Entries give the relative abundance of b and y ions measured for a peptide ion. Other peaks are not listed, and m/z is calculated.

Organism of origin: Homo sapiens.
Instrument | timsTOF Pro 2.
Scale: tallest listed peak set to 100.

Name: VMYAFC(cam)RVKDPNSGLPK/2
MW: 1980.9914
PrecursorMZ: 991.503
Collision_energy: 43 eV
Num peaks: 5
712.399 100 y7
827.426 60 y8
1027.485 16 b8
1155.580 60 b9
1270.607 70 b10

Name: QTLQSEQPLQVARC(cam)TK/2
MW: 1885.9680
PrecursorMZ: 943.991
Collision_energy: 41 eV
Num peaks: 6
564.292 24 y4
635.329 70 y5
734.398 55 y6
815.389 26 b7
1072.593 100 y9
1200.652 54 y10

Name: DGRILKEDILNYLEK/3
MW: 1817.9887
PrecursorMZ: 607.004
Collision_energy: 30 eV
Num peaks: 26
276.155 67 y2
329.157 30 b3
406.735 46 b7²⁺
442.241 44 b4
446.761 60 y7²⁺
464.248 79 b8²⁺
504.274 52 y8²⁺
520.790 50 b9²⁺
552.303 47 y4
555.325 53 b5
577.332 45 b10²⁺
632.843 46 y10²⁺
634.354 46 b11²⁺
666.346 76 y5
683.420 100 b6
715.886 15 b12²⁺
745.927 42 y12²⁺
772.428 99 b13²⁺
779.430 46 y6
812.462 50 b7
836.949 28 b14²⁺
892.514 47 y7
927.489 31 b8
1007.541 37 y8
1040.573 7 b9
1136.583 38 y9

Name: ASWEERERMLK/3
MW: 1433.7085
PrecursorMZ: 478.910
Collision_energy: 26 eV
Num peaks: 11
416.745 38 y6²⁺
481.266 28 y7²⁺
522.747 33 b8²⁺
545.787 73 y8²⁺
547.338 36 y4
588.267 28 b9²⁺
638.827 36 y9²⁺
644.809 30 b10²⁺
682.343 100 y10²⁺
832.482 26 y6
961.525 16 y7

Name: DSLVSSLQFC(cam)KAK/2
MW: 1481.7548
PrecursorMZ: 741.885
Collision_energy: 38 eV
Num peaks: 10
316.150 86 b3
346.245 64 y3
506.276 27 y4
653.344 81 y5
781.403 47 y6
830.425 100 b8
894.487 63 y7
981.519 50 y8
1068.551 33 y9
1167.619 83 y10

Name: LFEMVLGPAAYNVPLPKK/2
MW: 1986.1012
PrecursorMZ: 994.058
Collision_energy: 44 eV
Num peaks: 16
372.261 86 y3
390.202 73 b3
521.243 75 b4
582.397 88 y5
620.311 96 b5
681.466 75 y6
733.395 53 b6
790.417 100 b7
958.507 47 b9
958.572 60 y8
1029.544 33 b10
1029.609 36 y9
1197.699 47 y11
1254.720 66 y12
1367.805 67 y13
1405.718 49 b13

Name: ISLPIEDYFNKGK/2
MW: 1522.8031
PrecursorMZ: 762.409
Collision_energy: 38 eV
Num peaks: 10
446.272 35 y4
524.344 39 b5
593.341 100 y5
756.404 38 y6
871.431 35 y7
1000.473 61 y8
1113.557 44 y9
1192.589 42 b10
1210.610 44 y10
1410.726 51 y12

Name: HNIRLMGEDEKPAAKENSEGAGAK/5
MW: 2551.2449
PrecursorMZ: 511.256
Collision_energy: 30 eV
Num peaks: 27
252.109 58 b2
261.151 15 b4²⁺
346.208 15 y4
383.213 17 b6²⁺
403.230 96 y5
411.724 20 b7²⁺
476.245 64 b8²⁺
521.294 25 b4
531.265 38 y11²⁺
532.273 23 y6
533.759 76 b9²⁺
566.783 39 y12²⁺
598.280 36 b10²⁺
615.310 100 y13²⁺
619.305 27 y7
662.327 32 b11²⁺
733.348 20 y8
781.891 35 b14²⁺
822.440 21 b7
862.390 30 y9
910.460 24 b16²⁺
990.485 11 y10
1061.522 28 y11
1075.518 17 b19²⁺
1132.559 6 y12
1195.552 17 b10
1323.647 24 b11

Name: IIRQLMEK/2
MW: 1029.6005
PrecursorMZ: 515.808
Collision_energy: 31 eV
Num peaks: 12
227.175 17 b2
276.155 48 y2
383.277 27 b3
407.196 40 y3
511.335 44 b4
520.280 25 y4
624.419 76 b5
648.339 29 y5
755.460 100 b6
804.440 26 y6
884.502 71 b7
917.524 24 y7

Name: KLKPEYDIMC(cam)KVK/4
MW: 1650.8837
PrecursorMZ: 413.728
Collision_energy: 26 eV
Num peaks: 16
242.186 100 b2
370.281 31 b3
374.276 58 y3
380.224 65 b6²⁺
437.737 71 b7²⁺
534.307 66 y4
593.286 90 y9²⁺
596.377 45 b5
641.812 66 y10²⁺
665.347 61 y5
759.440 25 b6
778.431 67 y6
874.467 52 b7
893.458 43 y7
1056.522 27 y8
1185.564 8 y9

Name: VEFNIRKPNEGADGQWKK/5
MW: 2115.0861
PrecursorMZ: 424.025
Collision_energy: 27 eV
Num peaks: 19
275.208 56 y2
295.176 30 y4²⁺
323.687 67 y5²⁺
381.201 60 y6²⁺
416.719 100 y7²⁺
461.287 70 y3
589.346 81 y4
603.314 42 b5
615.299 83 y11²⁺
646.367 82 y5
678.357 36 b12²⁺
735.870 54 b13²⁺
759.415 23 b6
761.394 90 y6
832.431 52 y7
870.961 47 y15²⁺
889.453 39 y8
1018.495 33 y9
1132.538 52 y10